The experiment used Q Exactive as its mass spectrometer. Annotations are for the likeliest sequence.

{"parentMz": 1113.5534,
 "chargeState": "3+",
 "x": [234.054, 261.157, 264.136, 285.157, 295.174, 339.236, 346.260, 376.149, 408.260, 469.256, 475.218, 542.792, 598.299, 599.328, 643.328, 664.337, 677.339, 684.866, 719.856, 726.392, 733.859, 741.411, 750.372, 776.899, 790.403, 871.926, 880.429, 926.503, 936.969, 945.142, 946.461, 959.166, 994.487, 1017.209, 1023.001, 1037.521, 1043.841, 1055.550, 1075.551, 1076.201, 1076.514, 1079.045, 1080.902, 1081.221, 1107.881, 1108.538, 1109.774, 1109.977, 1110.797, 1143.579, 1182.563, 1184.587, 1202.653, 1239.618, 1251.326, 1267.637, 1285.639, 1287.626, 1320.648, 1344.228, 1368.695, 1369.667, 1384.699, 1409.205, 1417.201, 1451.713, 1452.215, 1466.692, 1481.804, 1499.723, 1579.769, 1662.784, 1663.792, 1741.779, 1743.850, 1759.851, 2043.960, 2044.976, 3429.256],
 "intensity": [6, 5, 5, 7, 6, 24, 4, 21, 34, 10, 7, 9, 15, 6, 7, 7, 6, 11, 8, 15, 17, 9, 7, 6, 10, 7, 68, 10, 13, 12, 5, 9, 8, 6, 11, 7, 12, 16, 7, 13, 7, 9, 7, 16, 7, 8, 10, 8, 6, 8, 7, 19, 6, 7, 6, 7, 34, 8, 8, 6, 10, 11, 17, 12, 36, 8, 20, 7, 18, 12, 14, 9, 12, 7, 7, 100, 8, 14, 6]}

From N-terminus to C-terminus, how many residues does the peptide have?
28 residues.

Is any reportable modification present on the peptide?
Yes, it carries phosphorylation on S4.

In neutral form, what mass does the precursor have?
The expression (m/z − 1.00728) × 3 evaluates to 3337.638 Da.

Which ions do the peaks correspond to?
469.256 -> y3 | 598.299 -> y4 | 726.392 -> y5 | 926.503 -> y7 | 1055.550 -> y8 | 1184.587 -> y9 | 1285.639 -> y10 | 643.328 -> y10 2+ | 1384.699 -> y11 | 1499.723 -> y12 | 750.372 -> y12 2+ | 1662.784 -> y13 | 1759.851 -> y14 | 880.429 -> y14 2+ | 936.969 -> y15 2+ | 2043.960 -> y17 | 1079.045 -> y18 2+ | 1368.695 -> y23 2+ | 1417.201 -> y24 2+ | 339.236 -> b3 | 1182.563 -> b10 | 1466.692 -> b13 | 733.859 -> b13 2+ | 1579.769 -> b14 | 790.403 -> b14 2+ | 1037.521 -> y8-H2O | 1267.637 -> y10-H2O | 871.926 -> y14-NH3 2+ | 1143.579 -> y19-H2O 2+ | 1451.713 -> y25-H3PO4 2+ | 408.260 -> b4-H3PO4 | 946.461 -> b8-H2O | 542.792 -> b10-H3PO4 2+ | 599.328 -> b11-H3PO4 2+ | 684.866 -> b13-H3PO4 2+ | 1481.804 -> b14-H3PO4 | 741.411 -> b14-H3PO4 2+ | 1080.902 -> parent-H3PO4 3+ | 1107.881 -> parent-NH3 3+ | 261.157 -> internal-FL | 285.157 -> internal-LGN | 376.149 -> internal-PYD | 475.218 -> internal-PYDV | 1081.221 -> parent-H3PO4 3+ isotope | 1452.215 -> y25-H3PO4 2+ isotope | 1663.792 -> y13 isotope | 2044.976 -> y17 isotope

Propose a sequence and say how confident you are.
{"LPKS[Phospho]PPYTAFLGNLPYDVTEESIKEFFR": "98%"}

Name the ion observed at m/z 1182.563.
The peak at m/z 1182.563 belongs to b10, i.e. the first 10 residues (LPKSPPYTAF), charge 1+.

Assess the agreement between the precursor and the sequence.
Calculated m/z: 1113.5510; error: +2.1 ppm.

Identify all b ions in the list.
b3, b10, b13 and b14.

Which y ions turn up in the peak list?
y3, y4, y5, y7, y8, y9, y10, y11, y12, y13, y14, y15, y17, y18, y23 and y24.